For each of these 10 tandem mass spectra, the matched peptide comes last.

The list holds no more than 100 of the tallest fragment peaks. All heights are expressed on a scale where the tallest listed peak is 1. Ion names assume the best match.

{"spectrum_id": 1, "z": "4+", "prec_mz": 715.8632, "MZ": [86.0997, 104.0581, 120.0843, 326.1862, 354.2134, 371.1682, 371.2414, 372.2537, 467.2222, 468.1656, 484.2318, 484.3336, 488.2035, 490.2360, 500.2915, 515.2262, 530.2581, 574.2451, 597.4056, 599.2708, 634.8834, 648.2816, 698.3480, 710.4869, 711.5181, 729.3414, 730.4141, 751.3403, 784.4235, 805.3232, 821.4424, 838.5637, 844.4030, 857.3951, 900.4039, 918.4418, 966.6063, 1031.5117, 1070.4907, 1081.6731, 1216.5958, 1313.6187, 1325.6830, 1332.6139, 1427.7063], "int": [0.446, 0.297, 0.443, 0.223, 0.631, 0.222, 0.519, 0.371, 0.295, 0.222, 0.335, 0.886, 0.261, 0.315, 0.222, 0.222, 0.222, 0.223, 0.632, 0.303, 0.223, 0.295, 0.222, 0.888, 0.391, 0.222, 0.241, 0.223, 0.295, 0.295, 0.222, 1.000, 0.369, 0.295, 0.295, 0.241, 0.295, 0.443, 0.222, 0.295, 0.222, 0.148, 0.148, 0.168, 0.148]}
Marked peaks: [(371.24, "y3 +PVR"), (484.33, "y4 +L"), (597.41, "y5 +L"), (710.49, "y6 +L"), (838.56, "y7 +Q"), (966.61, "y8 +Q"), (805.32, "b8"), (1031.51, "b10 +LL"), (354.21, "y3-NH3"), (900.40, "b9-H2O"), (371.17, "int(NQQ)")]
Peptide: ATFDPDTGLLMEIMNMNQQLLLPVR [high]
Elemental formula: C125H206N32O38S3; Intensity explained: 40%; Protein match: Lysosomal alpha-mannosidase (MAN2B1, O00754)

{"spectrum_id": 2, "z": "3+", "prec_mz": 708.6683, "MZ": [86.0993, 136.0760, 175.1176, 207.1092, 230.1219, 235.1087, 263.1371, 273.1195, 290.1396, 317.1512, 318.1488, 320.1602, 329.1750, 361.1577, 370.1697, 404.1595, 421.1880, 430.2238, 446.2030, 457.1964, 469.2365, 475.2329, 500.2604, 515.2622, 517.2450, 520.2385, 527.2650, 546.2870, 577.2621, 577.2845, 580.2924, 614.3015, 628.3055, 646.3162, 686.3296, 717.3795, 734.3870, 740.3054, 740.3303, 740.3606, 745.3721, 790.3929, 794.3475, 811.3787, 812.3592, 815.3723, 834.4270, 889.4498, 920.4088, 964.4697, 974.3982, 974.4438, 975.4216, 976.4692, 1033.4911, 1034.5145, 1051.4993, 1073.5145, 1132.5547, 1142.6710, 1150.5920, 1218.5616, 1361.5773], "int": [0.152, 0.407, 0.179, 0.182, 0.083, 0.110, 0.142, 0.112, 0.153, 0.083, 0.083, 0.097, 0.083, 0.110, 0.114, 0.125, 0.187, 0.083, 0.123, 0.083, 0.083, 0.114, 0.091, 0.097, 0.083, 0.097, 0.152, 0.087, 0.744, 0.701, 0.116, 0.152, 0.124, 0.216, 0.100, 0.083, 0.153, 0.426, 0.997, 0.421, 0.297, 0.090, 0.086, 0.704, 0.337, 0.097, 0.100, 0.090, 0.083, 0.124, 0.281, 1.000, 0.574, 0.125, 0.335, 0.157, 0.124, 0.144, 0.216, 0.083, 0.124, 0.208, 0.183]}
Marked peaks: [(175.12, "y1 +R"), (421.19, "y3 +MD"), (577.28, "y5 +GV"), (740.33, "y6 +Y"), (811.38, "y7 +A"), (974.44, "y8 +Y"), (1073.51, "y9 +V"), (430.22, "b5"), (964.47, "b11"), (1051.50, "b12 +S"), (1150.59, "b13 +V"), (273.12, "y2-NH3"), (404.16, "y3-NH3"), (794.35, "y7-NH3"), (646.32, "b7-H2O"), (889.45, "b10-H2O"), (1033.49, "b12-H2O"), (1132.55, "b13-H2O"), (235.11, "int(FS)"), (320.16, "int(ATF)"), (86.10, "imm. L/I"), (136.08, "imm. Y")]
Peptide: ISGATFSVGSGSVYAYGVMDR [high]
Elemental formula: C93H142N24O31S; Intensity explained: 48%; Protein match: Proteasome subunit beta type-5 (PSMB5, P28074)

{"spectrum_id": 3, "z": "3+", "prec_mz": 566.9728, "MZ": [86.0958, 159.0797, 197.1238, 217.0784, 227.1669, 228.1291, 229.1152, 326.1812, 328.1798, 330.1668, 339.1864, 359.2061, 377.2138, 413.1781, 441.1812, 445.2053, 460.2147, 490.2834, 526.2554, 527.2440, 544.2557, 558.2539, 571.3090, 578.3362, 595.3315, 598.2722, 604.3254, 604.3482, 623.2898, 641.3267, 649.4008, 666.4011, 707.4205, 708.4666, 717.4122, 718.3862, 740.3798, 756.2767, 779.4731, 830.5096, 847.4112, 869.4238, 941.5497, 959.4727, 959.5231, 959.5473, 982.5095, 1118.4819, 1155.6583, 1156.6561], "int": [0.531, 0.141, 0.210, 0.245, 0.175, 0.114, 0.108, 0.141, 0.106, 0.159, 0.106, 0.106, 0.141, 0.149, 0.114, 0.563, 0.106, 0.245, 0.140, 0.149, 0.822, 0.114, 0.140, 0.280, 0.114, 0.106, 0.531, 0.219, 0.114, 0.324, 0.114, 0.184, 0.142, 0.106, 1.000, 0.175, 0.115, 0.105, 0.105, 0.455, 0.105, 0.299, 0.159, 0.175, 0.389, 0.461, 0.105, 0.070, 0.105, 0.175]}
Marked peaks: [(490.28, "y4"), (604.33, "y5 +N"), (717.41, "y6 +L"), (359.21, "y6 2+"), (830.51, "y7 +I"), (959.55, "y8 +E"), (1155.66, "y10 +PV"), (578.34, "y10 2+"), (217.08, "b2 +SE"), (330.17, "b3 +L"), (544.26, "b5 +DV"), (641.33, "b6 +P"), (740.38, "b7 +V"), (869.42, "b8 +E"), (982.51, "b9 +I"), (526.26, "b5-H2O"), (86.10, "imm. L/I")]
Peptide: SELDVPVEILNITEK [very high]
Elemental formula: C75H127N17O27; Intensity explained: 54%; Protein match: Protein strawberry notch homolog 1 (SBNO1, A3KN83)

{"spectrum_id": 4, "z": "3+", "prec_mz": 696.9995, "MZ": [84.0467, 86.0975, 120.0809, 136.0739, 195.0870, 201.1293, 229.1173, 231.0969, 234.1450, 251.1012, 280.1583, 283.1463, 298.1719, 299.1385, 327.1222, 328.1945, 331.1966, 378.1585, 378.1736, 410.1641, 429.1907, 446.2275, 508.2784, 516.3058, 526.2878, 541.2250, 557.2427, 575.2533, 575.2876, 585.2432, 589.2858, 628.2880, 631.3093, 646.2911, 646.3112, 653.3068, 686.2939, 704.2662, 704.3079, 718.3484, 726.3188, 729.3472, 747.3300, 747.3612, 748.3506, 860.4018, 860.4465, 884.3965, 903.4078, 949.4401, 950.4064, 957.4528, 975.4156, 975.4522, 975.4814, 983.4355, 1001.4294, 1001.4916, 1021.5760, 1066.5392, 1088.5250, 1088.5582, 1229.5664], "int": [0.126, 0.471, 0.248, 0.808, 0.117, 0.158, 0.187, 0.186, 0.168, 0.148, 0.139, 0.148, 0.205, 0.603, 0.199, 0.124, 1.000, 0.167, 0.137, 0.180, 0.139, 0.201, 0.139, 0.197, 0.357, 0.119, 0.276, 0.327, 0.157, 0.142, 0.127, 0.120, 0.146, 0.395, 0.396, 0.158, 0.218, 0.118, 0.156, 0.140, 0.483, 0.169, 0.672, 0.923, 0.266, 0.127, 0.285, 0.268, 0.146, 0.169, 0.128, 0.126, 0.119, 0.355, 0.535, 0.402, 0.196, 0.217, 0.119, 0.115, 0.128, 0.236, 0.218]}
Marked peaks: [(234.15, "y2 +SK"), (331.20, "y3 +P"), (446.23, "y4 +D"), (646.31, "y6 +AE"), (747.36, "y7 +T"), (860.45, "y8 +I"), (975.45, "y9 +D"), (1088.56, "y10 +L"), (704.31, "b5"), (1229.57, "b10"), (429.19, "y4-NH3"), (628.29, "y6-H2O"), (729.35, "y7-H2O"), (957.45, "y9-H2O"), (410.16, "b3-H2O"), (686.29, "b5-H2O"), (884.40, "b7-H2O"), (983.44, "b8-H2O"), (299.14, "a2"), (231.10, "int(TE)"), (526.29, "int(PTVLD)"), (86.10, "imm. L/I"), (120.08, "imm. F"), (136.07, "imm. Y")]
Peptide: YYTEFPTVLDITAEDPSK [high]
Elemental formula: C96H141N19O33; Intensity explained: 52%; Protein match: Histone acetyltransferase type B catalytic subunit (HAT1, O14929)

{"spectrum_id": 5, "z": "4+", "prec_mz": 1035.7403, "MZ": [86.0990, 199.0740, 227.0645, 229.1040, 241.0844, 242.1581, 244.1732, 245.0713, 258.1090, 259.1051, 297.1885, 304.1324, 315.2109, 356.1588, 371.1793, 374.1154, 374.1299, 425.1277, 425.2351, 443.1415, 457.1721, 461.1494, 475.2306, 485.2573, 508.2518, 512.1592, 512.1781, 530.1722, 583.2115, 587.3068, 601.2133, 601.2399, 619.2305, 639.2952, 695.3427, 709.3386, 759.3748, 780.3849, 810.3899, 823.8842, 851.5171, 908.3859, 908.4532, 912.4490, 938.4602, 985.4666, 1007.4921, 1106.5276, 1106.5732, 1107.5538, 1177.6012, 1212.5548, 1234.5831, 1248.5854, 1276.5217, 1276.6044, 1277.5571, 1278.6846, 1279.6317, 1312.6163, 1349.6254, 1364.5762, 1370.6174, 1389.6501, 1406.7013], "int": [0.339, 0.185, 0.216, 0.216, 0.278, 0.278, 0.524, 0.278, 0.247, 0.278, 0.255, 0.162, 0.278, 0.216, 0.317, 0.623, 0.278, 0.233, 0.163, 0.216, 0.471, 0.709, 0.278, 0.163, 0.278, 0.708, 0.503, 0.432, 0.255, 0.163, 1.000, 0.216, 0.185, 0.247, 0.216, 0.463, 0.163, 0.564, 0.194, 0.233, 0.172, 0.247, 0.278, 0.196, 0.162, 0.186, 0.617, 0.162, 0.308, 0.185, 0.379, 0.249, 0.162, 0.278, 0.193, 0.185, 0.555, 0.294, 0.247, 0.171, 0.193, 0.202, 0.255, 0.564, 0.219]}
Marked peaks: [(475.23, "y4"), (709.34, "y6 +AY"), (780.38, "y7 +A"), (1007.49, "y9 +VQ"), (1106.57, "y10 +V"), (1177.60, "y11 +A"), (1406.70, "y14 +GAT"), (374.12, "b3 +(ac)-SED"), (461.15, "b4 +S"), (619.23, "b6 +SA"), (297.19, "y3-H2O"), (695.34, "y14-NH3 2+"), (241.08, "b2-H2O"), (443.14, "b4-H2O"), (530.17, "b5-H2O"), (601.21, "b6-H2O"), (86.10, "imm. L/I")]
Peptide: (ac)-SEDSSALPWSINRDDYELQEVIGSGATAVVQAAYC(cam)APK [high]
Elemental formula: C179H275N47O64S; Intensity explained: 36%; Protein match: Serine/threonine-protein kinase OSR1 (OXSR1, O95747)

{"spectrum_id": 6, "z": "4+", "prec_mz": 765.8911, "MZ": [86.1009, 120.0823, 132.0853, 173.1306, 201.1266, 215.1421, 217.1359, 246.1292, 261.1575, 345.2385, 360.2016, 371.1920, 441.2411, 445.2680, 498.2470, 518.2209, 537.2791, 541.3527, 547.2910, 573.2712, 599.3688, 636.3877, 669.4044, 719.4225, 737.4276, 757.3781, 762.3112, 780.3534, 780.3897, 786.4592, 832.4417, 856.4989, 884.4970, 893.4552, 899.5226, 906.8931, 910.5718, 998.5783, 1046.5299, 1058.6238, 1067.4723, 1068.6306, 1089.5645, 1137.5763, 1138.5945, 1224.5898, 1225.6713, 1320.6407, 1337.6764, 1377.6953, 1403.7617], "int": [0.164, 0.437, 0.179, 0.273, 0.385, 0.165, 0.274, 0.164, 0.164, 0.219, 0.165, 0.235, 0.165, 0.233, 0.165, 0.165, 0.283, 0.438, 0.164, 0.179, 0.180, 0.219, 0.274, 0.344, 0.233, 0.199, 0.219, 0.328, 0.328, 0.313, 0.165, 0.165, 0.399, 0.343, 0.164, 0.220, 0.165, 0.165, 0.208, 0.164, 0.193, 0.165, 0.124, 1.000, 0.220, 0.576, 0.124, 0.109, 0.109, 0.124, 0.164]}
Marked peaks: [(537.28, "y4"), (780.35, "y6 +EN"), (893.46, "y7 +L"), (1137.58, "y9 +PF"), (1224.59, "y10 +S"), (1337.68, "y11 +L"), (201.13, "b2 +IS"), (1320.64, "y11-NH3"), (573.27, "b5-H2O"), (757.38, "b7-H2O"), (1377.70, "b13-H2O"), (173.13, "a2"), (120.08, "imm. F")]
Peptide: ISWFGSPTTSFLALSQLSPFLENFQSR [high]
Elemental formula: C143H210N34O41; Intensity explained: 35%; Protein match: PWWP domain-containing protein 2A (PWWP2A, Q96N64)

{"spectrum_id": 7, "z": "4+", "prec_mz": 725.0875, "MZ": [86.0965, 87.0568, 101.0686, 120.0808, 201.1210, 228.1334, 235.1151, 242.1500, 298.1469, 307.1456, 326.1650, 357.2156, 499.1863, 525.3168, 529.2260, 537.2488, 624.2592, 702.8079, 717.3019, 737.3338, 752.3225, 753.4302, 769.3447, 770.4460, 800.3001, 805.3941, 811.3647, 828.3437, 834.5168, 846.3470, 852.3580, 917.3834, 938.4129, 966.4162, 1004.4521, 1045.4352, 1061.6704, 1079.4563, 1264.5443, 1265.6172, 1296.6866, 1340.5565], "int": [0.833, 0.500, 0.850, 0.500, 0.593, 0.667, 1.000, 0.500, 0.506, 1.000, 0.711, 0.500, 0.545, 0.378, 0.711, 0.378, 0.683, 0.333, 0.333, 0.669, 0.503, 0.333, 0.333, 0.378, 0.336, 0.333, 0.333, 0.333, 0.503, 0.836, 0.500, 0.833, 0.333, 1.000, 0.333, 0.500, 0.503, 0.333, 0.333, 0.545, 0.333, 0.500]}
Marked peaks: [(307.15, "y2 +C(cam)K"), (624.26, "y5 +DAM"), (737.33, "y6 +L"), (852.36, "y7 +D"), (966.42, "y8 +N"), (1264.54, "y11 +GQL"), (717.30, "b6"), (846.35, "b7 +E"), (917.38, "b8 +A"), (1045.44, "b9 +Q"), (828.34, "b7-H2O"), (86.10, "imm. L/I"), (87.06, "imm. N"), (120.08, "imm. F")]
Peptide: ESEEELEAQISFLQGQLNDLDAMC(cam)K [high]
Elemental formula: C121H193N31O47S2; Intensity explained: 39%; Protein match: TBC1 domain family member 5 (TBC1D5, Q92609)

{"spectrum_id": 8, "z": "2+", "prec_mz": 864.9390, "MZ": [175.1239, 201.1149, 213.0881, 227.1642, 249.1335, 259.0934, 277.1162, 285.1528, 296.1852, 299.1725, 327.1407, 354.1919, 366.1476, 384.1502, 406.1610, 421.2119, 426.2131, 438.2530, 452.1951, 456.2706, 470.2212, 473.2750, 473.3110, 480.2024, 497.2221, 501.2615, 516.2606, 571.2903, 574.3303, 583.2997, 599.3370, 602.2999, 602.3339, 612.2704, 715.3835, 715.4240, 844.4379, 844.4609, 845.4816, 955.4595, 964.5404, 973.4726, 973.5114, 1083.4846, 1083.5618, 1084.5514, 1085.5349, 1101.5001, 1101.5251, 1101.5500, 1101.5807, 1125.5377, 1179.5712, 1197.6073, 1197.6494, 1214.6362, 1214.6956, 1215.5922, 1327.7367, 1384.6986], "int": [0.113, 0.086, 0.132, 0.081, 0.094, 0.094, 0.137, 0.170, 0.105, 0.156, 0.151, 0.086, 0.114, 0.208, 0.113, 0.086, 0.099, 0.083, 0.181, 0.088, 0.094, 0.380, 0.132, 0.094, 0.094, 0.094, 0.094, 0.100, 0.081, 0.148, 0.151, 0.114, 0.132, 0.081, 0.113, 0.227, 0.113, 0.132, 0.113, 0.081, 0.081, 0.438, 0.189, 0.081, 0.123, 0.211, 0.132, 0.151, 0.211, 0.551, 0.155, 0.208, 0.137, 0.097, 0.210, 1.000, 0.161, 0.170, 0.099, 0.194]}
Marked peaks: [(175.12, "y1 +R"), (473.28, "y4 +GLQ"), (602.33, "y5 +E"), (715.42, "y6 +L"), (844.46, "y7 +E"), (973.51, "y8 +E"), (1101.55, "y9 +Q"), (1214.64, "y10 +L"), (1327.74, "y11 +L"), (1083.56, "y9-H2O"), (1084.55, "y9-NH3"), (1197.61, "y10-NH3"), (213.09, "b2-H2O"), (384.15, "b4-H2O"), (299.17, "int(GLQ)")]
Peptide: ETNGLLQEELEGLQR [very high]
Elemental formula: C72H121N21O28; Intensity explained: 39%; Protein match: Mitotic spindle assembly checkpoint protein MAD1 (MAD1L1, Q9Y6D9)

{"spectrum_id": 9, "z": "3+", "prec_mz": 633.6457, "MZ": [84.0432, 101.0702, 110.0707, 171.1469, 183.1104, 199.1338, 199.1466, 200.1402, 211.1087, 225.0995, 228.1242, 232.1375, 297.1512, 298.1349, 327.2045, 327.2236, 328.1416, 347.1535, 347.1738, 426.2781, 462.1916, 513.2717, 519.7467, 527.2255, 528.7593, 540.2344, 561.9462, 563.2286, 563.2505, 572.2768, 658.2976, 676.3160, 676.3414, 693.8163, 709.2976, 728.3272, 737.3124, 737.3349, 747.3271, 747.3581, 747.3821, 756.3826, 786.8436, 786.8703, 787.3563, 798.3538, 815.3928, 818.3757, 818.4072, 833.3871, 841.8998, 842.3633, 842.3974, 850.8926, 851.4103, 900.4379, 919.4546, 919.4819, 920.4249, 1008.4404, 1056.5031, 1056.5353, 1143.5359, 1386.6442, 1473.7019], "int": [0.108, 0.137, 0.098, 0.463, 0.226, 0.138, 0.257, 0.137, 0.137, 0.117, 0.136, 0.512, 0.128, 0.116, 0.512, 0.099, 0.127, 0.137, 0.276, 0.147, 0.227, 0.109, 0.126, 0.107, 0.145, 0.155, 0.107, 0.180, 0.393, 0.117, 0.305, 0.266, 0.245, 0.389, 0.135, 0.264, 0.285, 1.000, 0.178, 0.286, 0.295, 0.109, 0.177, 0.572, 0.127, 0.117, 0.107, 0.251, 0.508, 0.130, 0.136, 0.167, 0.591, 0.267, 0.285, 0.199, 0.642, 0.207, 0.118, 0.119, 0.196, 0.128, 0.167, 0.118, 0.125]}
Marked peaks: [(232.14, "y2 +GR"), (347.17, "y3 +D"), (462.19, "y4 +D"), (563.25, "y5 +T"), (676.32, "y6 +L"), (747.36, "y7 +A"), (818.41, "y8 +A"), (919.45, "y9 +T"), (1056.50, "y10 +H"), (528.76, "y10 2+"), (1143.54, "y11 +S"), (572.28, "y11 2+"), (658.30, "y13 2+ +GD"), (1386.64, "y14 +A"), (693.82, "y14 2+"), (737.33, "y15 2+ +S"), (786.87, "y16 2+ +V"), (850.89, "y17 2+ +Q"), (900.44, "y18 2+ +V"), (199.15, "b2 +VV"), (327.20, "b3 +Q"), (426.28, "b4 +V"), (756.38, "b8"), (519.75, "y10-H2O 2+"), (728.33, "y15-H2O 2+"), (841.90, "y17-H2O 2+"), (842.40, "y17-NH3 2+"), (171.15, "a2"), (225.10, "int(SH)"), (101.07, "imm. Q"), (110.07, "imm. H")]
Peptide: VVQVSAGDSHTAALTDDGR [very high]
Elemental formula: C77H127N25O31; Intensity explained: 64%; Protein match: Regulator of chromosome condensation (RCC1, P18754)

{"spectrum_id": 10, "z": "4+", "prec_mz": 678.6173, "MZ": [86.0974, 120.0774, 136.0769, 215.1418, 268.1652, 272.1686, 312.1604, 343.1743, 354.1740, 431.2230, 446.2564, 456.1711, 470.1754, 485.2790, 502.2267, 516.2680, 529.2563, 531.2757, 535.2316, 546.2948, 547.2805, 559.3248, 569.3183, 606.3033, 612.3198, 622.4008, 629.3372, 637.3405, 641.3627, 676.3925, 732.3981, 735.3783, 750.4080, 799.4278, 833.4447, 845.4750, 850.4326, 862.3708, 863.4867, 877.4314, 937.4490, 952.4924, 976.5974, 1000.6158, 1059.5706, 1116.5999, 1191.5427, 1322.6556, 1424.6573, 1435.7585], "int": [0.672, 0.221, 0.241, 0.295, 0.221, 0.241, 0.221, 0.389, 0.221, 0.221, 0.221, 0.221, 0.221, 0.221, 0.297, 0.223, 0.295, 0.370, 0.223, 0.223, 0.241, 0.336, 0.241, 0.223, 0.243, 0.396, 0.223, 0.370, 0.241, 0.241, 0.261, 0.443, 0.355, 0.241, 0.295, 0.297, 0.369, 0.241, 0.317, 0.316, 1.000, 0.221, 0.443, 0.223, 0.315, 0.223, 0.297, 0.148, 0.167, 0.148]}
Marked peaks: [(735.38, "y6"), (850.43, "y7 +D"), (937.45, "y8 +S"), (1322.66, "y12"), (215.14, "b2 +TL"), (272.17, "b3 +G"), (637.34, "b7"), (750.41, "b8 +L"), (976.60, "b10 +IL"), (1191.54, "y11-H2O"), (732.40, "b8-H2O"), (622.40, "int(PGLILQ)"), (86.10, "imm. L/I")]
Peptide: TLGPNPGLILQALTLSNASDGFNLER [high]
Elemental formula: C119H195N33O39; Intensity explained: 36%; Protein match: Endoribonuclease Dicer (DICER1, Q9UPY3)

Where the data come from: Species sampled: Homo sapiens. Shotgun proteome profiling of a human induced pluripotent stem cell line using a long monolithic silica C18 column without prefractionation. Replicate injections were measured to build a protein database; no experimental comparison is designed. Cleavage enzyme: trypsin. Source instrument: TripleTOF 5600.